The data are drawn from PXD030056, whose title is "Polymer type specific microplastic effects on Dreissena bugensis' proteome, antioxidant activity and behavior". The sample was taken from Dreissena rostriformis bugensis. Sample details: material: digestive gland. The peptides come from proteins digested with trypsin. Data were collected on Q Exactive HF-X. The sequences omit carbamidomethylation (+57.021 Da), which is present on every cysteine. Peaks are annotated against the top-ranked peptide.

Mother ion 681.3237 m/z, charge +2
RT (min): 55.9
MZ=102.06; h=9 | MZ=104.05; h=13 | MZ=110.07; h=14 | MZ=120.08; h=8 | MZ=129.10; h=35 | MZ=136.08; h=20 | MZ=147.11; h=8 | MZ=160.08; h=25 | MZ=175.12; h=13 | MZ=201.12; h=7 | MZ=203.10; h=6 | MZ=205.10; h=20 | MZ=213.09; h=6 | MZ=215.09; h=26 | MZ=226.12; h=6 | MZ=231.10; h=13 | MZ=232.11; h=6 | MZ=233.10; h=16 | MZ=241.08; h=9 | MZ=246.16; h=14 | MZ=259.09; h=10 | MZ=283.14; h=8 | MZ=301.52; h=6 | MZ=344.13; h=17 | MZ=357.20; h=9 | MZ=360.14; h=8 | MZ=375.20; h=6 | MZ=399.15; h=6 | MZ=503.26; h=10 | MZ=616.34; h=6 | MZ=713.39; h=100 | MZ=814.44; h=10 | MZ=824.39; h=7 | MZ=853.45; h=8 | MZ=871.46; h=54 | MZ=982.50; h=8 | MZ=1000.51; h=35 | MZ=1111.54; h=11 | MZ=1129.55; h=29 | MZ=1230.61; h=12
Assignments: imm(E) = 102.06; imm(M) = 104.05; y1 = 175.12; int TE-CO = 203.10; a2 = 205.10; int TE-H2O = 213.09; b2-H2O = 215.09; int TE = 231.10; b2 = 233.10; int EE-H2O = 241.08; y2 = 246.16; int EE = 259.09; b3-H2O = 344.13; y6^2+ = 357.20; int TEE = 360.14; y3 = 375.20; y4 = 503.26; y5 = 616.34; y6 = 713.39; y7 = 814.44; y8-H2O = 853.45; y8 = 871.46; y9-H2O = 982.50; y9 = 1000.51; y10-H2O = 1111.54; y10 = 1129.55; y11 = 1230.61
Interpretation: MTEEGTPLQEAR
Chance of being right: 0.99
Alternative assignments: none
Mods: none
Elemental formula: C55H92N16O22S
Calculated monoisotopic mass: 1360.6293 Da
Cleavages seen: 11 of 11
From protein: Malic enzyme NAD-binding domain-containing protein (DPMN_050874, A0A9D4CIQ5)
Protein positions: 1-12
Residues whose order the peaks leave open: none